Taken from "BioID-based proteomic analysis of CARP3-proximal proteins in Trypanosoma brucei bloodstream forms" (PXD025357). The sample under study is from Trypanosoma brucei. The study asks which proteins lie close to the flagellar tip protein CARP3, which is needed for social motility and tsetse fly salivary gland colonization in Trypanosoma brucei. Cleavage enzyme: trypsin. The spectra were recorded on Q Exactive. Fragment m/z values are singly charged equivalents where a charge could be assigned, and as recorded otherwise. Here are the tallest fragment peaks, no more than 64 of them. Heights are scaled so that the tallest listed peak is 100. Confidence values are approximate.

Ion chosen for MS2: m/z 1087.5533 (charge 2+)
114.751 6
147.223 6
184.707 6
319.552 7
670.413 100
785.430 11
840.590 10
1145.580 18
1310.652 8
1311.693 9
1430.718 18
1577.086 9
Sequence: LTASEELGDLMSAADPELAIK (prob. 0.60)
Precursor neutral mass: 2173.092 Da
Peak assignments:
670.41 y6
785.43 y7
1145.58 y11
1430.72 y14